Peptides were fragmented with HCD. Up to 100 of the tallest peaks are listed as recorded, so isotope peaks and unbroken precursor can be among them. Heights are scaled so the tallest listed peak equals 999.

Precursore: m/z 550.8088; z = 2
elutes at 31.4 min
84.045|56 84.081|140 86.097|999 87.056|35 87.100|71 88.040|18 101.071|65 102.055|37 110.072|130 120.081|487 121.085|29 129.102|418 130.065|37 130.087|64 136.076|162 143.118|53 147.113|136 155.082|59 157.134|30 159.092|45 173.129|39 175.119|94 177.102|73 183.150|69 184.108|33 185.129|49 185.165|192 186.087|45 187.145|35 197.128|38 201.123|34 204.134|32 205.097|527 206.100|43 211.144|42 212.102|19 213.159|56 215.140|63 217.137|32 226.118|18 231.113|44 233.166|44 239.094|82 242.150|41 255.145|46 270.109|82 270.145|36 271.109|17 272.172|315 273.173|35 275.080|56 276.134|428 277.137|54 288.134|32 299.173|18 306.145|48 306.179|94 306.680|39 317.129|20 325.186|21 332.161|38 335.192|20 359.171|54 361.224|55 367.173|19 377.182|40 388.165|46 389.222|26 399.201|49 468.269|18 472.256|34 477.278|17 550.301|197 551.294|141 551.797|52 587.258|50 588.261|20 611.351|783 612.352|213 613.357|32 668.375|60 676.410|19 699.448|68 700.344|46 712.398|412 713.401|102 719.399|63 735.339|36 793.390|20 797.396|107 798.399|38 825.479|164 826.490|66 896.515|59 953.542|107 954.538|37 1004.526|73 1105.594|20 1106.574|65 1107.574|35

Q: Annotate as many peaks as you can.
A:
175.119	y1 +R
272.172	y2 +P
611.351	y5 +PLE
306.179	y5(2+)
712.398	y6 +T
825.479	y7 +L
896.515	y8 +A
953.542	y9 +G
477.278	y9(2+)
205.097	b2 +FG
276.134	b3 +A
389.222	b4 +L
255.145	y2-NH3
468.269	y9-H2O(2+)
472.256	b5-H2O
177.102	a2
361.224	a4
157.134	int AL-CO
183.150	int PL-CO
185.129	int AL
187.145	int LT-CO
197.128	int LT-H2O
211.144	int PL
215.140	int LT
242.150	int GAL
84.045	immonium E-H2O
86.097	immonium L/I
102.055	immonium E
120.081	immonium F
87.100	immonium L/I 13C
121.085	immonium F 13C
206.100	b2 13C
273.173	y2 13C
277.137	b3 13C
306.680	y5(2+) 13C
612.352	y5 13C
613.357	y5 13C2
713.401	y6 13C
826.490	y7 13C
954.538	y9 13C

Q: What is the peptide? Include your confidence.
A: FGALTPLEPR (secure)

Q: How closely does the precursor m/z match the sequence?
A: The deviation from the calculated m/z of 550.8086 is +0.4 ppm.

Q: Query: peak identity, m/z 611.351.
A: Ion y5 is the peak at m/z 611.351: the last 5 residues (PLEPR), charge 1+.

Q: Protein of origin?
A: AP-3 complex subunit delta-1 (AP3D1, O14617), residues 245 to 254.

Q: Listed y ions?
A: y1, y2, y5, y6, y7, y8 and y9.